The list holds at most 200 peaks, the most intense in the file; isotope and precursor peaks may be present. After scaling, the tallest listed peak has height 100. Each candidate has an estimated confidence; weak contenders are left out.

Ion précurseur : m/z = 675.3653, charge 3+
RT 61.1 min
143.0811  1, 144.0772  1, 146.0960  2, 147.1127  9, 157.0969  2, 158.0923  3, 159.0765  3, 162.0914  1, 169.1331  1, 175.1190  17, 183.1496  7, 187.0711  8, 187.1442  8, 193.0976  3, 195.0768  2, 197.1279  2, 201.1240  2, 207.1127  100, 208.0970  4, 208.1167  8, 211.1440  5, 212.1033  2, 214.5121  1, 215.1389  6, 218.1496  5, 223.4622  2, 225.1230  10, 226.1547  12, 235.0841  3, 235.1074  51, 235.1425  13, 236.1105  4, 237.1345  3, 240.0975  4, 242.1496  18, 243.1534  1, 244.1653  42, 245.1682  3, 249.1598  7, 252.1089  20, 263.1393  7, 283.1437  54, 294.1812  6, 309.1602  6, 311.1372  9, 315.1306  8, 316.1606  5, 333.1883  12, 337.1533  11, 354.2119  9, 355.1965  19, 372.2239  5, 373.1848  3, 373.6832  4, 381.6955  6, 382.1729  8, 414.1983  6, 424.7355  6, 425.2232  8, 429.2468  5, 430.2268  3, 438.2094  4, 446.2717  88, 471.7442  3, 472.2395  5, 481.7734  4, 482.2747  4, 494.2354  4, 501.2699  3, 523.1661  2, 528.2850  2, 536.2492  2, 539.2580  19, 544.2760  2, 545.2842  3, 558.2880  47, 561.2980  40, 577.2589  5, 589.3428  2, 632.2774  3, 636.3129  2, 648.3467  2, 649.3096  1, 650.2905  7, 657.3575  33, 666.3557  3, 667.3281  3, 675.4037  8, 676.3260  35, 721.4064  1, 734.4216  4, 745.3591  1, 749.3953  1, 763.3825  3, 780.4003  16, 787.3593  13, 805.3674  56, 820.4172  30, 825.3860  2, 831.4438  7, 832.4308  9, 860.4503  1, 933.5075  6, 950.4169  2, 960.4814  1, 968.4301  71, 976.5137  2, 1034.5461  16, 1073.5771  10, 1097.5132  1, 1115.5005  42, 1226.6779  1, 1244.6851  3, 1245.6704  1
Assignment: LQTSVHNPLTIYVGEQPK (prob. 99%)
PTMs: none
Elemental formula: C91H146N24O28
Calculated monoisotopic mass: 2023.0738 Da
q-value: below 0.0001
Precursor neutral mass: 2023.074 Da
Ion assignments:
- 147.1127: y1+
- 225.1230: b2-NH3+
- 226.1547: y2-H2O+
- 242.1496: b2+
- 243.1534: b2+ M+1
- 244.1653: y2+
- 245.1682: y2+ M+1
- 315.1306: internal GEQ
- 354.2119: y3-H2O+
- 355.1965: y3-NH3+
- 372.2239: y3+
- 381.6955: b7-H2O++
- 414.1983: internal VGEQ
- 430.2268: b4+
- 438.2094: internal SVHN
- 501.2699: y4+
- 558.2880: y5+
- 648.3467: b6-H2O+
- 657.3575: y6+
- 666.3557: b6+
- 780.4003: b7+
- 820.4172: y7+
- 933.5075: y8+
- 1034.5461: y9+
- 1073.5771: b10-H2O+
- 1226.6779: y11-H2O+
- 1244.6851: y11+
Apparently also in the isolation window: AYFYEDDLGTR (2+), giving y1+ 175.1190, b2+ 235.1074, y3+ 333.1883, b3+ 382.1729, y4+ 446.2717, y5+ 561.2980, y6+ 676.3260, y7+ 805.3674, y8+ 968.4301, y9+ 1115.5005

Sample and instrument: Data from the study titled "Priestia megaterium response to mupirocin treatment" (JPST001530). The origin of the sample is Priestia megaterium NBRC 15308 = ATCC 14581. Enzyme: trypsin. Measured on Q Exactive.